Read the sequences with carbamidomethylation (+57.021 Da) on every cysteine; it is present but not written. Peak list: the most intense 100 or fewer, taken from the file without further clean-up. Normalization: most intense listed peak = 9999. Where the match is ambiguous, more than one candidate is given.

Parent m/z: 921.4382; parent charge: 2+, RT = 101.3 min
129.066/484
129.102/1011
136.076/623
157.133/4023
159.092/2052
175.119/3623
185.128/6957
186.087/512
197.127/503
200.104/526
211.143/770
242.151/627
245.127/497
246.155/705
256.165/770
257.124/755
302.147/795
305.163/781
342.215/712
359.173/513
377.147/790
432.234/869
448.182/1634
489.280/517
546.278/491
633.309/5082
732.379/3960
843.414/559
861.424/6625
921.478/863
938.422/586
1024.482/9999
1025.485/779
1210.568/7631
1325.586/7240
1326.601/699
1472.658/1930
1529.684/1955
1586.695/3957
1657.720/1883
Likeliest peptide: LAAGGFDWYEVSNWAR (confidence 99%)
Elemental formula: C86H116N22O24; Neutral mass: 1840.862 Da; Order taken from the database: L1-A2
Fragment matches: 175.119: y(1); 246.155: y(2); 432.234: y(3); 546.278: y(4); 633.309: y(5); 732.379: y(6); 861.424: y(7); 1024.482: y(8); 1210.568: y(9); 1325.586: y(10); 1472.658: y(11); 1529.684: y(12); 1586.695: y(13); 1657.720: y(14); 185.128: b(2); 256.165: b(3); 843.414: y(7)-H2O; 157.133: a(2); 129.066: int. AG; 186.087: int. AGG; 200.104: int. AAG; 257.124: int. AAGG; 377.147: int. GGFD; 136.076: imm(Y); 159.092: imm(W); 1025.485: y(8) isotope; 1326.601: y(10) isotope

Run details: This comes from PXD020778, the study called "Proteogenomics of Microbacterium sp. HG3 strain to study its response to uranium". This one is from Microbacterium sp. Sample conditions: strain: HG3. Peptides were generated by digestion with trypsin. Data acquired on Q Exactive HF.